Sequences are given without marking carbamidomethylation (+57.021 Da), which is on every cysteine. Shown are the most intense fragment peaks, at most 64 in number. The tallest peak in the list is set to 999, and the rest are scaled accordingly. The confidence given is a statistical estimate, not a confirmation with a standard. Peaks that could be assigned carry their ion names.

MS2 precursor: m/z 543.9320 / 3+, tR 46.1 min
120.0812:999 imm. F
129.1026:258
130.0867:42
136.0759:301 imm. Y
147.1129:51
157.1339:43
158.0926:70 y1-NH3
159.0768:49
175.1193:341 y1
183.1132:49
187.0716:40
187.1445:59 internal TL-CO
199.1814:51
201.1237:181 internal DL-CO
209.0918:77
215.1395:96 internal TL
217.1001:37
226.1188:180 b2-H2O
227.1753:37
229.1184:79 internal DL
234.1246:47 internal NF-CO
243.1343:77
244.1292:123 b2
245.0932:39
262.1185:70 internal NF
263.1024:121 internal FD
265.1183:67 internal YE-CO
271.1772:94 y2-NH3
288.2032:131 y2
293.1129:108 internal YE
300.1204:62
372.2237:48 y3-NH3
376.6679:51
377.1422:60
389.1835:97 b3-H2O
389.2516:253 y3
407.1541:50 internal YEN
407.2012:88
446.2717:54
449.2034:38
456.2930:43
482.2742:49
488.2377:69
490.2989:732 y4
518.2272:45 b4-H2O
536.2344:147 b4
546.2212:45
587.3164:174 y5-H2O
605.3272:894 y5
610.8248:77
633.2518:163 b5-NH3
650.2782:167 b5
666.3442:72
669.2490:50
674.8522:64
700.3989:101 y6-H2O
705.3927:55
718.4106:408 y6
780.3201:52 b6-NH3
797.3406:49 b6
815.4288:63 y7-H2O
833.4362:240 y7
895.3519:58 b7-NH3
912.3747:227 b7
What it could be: {"DKYENFDLDTTLR": "very strong"}
Modified residues: none; Elemental formula: C71H108N18O26; Monoisotopic mass: 1628.7682 Da; Explained intensity: 80%; Backbone bonds with an ion: 10 of 12; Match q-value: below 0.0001

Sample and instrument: Proteolysis was carried out with trypsin. How were the ions fragmented? By HCD.